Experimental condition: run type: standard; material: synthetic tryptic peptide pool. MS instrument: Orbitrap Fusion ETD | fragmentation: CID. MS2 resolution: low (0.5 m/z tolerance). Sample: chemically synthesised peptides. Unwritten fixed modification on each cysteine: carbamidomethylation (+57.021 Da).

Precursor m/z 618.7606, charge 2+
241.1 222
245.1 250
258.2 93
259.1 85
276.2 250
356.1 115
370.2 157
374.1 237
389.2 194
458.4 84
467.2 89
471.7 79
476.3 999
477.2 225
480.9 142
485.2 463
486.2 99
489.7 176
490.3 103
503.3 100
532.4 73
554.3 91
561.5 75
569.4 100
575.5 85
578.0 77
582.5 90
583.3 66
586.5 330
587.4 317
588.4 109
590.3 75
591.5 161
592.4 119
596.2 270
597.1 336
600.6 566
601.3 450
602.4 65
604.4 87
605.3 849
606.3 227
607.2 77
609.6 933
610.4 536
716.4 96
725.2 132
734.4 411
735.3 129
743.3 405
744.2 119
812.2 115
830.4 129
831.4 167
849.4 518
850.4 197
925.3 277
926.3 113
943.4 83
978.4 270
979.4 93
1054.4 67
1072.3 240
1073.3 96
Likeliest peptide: EEEDEESLEK
Reliability: firm, 99%
Runners-up: none
Mods: none
Formula: C49H77N11O26
Theoretical neutral mass: 1235.5041 Da
Intensity explained: 56%
Precursor neutral mass: 1235.507 Da
Peptide ends: one end was not made by the enzyme
Fragment matches: 241.1: b2-H2O; 276.2: y2; 370.2: b3-H2O; 389.2: y3; 476.3: y4; 477.2: y4 isotope; 485.2: b4-H2O; 486.2: b4-H2O isotope; 503.3: b4; 554.3: y9^2; 605.3: y5; 606.3: y5 isotope; 609.6: prec-H2O^2; 716.4: y6-H2O; 734.4: y6; 735.3: y6 isotope; 743.3: b6-H2O; 744.2: b6-H2O isotope; 830.4: b7-H2O; 831.4: y7-H2O; 849.4: y7; 850.4: y7 isotope; 943.4: b8-H2O; 978.4: y8; 979.4: y8 isotope; 1072.3: b9-H2O; 1073.3: b9-H2O isotope